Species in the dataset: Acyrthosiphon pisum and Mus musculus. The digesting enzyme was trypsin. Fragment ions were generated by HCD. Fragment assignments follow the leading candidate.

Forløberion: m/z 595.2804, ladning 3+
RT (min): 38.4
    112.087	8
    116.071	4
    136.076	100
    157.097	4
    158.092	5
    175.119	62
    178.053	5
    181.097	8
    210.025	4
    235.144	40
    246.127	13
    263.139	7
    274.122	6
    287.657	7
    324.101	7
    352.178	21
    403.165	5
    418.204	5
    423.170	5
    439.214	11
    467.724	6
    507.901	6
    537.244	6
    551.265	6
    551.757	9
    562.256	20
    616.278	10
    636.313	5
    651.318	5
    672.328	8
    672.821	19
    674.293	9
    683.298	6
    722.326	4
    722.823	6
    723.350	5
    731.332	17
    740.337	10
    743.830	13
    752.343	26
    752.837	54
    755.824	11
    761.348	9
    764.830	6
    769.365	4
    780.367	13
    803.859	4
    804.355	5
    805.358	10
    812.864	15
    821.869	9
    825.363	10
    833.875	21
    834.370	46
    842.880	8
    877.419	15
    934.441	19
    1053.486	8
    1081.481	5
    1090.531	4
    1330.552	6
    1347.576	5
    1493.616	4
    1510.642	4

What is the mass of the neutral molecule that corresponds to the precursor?
In daltons, 1782.819, from (m/z − 1.00728) × 3.

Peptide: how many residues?
Residues: 13.

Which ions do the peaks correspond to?
112.087 [R-NH3 immonium], 136.076 [Y immonium], 158.092 [y1-NH3], 175.119 [y1], 235.144 [a2], 246.127 [internal C[Carbamidomethyl]L-CO], 263.139 [b2], 274.122 [internal C[Carbamidomethyl]L], 287.657 [y4^2], 324.101 [internal YC[Carbamidomethyl]], 352.178 [y5^2], 403.165 [internal C[Carbamidomethyl]LE], 418.204 [y3], 423.170 [b3], 507.901 [y11^3], 551.265 [y8-H2O^2], 551.757 [y8-NH3^2], 562.256 [y12^3], 616.278 [y9-NH3^2], 672.328 [y10-H2O^2], 672.821 [y10-NH3^2], 752.343 [y11-H2O^2], 752.837 [y11-NH3^2], 761.348 [y11^2], 805.358 [b12^2], 833.875 [y12-H2O^2], 834.370 [y12-NH3^2], 842.880 [y12^2], 1053.486 [a8], 1081.481 [b8]

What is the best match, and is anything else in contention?
  VYC[Carbamidomethyl]LEMREERQDR - high, 99%